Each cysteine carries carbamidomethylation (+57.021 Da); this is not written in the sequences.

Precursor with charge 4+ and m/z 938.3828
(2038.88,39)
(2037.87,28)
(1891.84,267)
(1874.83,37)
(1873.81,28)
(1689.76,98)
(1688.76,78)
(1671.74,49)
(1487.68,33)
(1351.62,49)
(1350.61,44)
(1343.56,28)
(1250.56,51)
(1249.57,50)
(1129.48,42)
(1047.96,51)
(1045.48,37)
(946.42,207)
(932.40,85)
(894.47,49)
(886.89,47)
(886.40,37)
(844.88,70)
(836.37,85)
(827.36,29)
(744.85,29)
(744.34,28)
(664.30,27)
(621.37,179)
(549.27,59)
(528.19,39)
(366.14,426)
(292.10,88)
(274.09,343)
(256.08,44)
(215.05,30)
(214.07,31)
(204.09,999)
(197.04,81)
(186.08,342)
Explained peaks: oxonium HexNAc-H2O = 186.08, oxonium HexNAc = 204.09, oxonium NeuAc-H2O = 274.09, oxonium NeuAc = 292.10, oxonium HexHexNAc = 366.14, oxonium Hex2HexNAc = 528.19, y4+ = 549.27, y5+ = 664.30, y12++ = 744.34, y12++ isotope = 744.85, Y0++ = 844.88, y7+ = 932.40, Y1++ = 946.42, y8+ = 1045.48, Y2++ = 1047.96, y10+ = 1249.57, y10+ isotope = 1250.56, y11+ = 1350.61, y11+ isotope = 1351.62, y12+ = 1487.68, Y0+ = 1688.76, Y0+ isotope = 1689.76, Y1+ = 1891.84, Y1+Fuc+ = 2037.87, Y1+Fuc+ isotope = 2038.88
Peptide candidates:
1. SN[+2059.7349]HTGFLHMDCEIK with an M+2 precursor: 90%
Mods: an N-glycan of composition HexNAc4Hex5Fuc1NeuAc1 on N2
Molecular formula: C150H238N26O80S2
Share of listed intensity explained: 82%
Cleavages seen: 7 of 13
Stretches of unproven order: S1-N2, G5-F6, H8-M9, C11-K14

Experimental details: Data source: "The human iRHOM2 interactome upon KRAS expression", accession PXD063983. The analysed material came from Homo sapiens. Recorded for this sample: material: cells (anti-HA immunoprecipitate); genotype: HA-iRhom2 wild type; treatment: KRAS G12V expression; medium: DMEM high glucose with 10% FBS; extract: anti-HA pull-down, on-bead tryptic digest. For digestion, trypsin was used. Measured on Q Exactive (HCD).